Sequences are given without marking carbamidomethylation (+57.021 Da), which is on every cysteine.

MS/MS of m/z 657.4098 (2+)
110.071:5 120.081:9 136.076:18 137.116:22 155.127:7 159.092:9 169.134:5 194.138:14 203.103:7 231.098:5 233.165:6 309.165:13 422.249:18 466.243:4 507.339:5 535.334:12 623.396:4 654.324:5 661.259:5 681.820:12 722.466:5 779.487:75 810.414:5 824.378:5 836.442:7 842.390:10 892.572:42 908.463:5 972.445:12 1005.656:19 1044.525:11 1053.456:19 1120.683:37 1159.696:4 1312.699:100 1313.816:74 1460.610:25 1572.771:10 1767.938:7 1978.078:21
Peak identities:
mz,ion
155.127,y1+
623.396,y5+
722.466,y6+
779.487,y7+
892.572,y8+
1005.656,y9+
1120.683,y10+
194.138,b2+
309.165,b3+
422.249,b4+
535.334,b5+
1159.696,b11+
137.116,y1-H2O+
507.339,a5+
1313.816,prec+
Best candidate: GK(+8)DLIGVQNLLK(+8) - 99%
PTMs: a heavy SILAC label on K2 and a heavy SILAC label on K12
Molecular formula: C46[13C]12H104N12[15N]4O17
Explained intensity: 52%
Cleavages seen: 7 of 11
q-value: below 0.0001
Taxon: Homo sapiens

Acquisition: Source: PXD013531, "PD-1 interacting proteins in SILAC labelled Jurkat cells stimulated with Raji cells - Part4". Sample origin: Homo sapiens. Jurkat-PD-1-OST cells mixed with SILAC heavy (Lys8/Arg10) Raji cells plus SEE, lysed in n-dodecyl-β-maltoside, Strep-Tactin affinity purification, trypsin digestion; Orbitrap Fusion Lumos HCD data-dependent acquisition. Protein digestion was performed with trypsin. The experiment used Orbitrap Fusion Lumos as its mass spectrometer. Processing: isotope clusters collapsed and converted to charge 1; other peaks left as measured.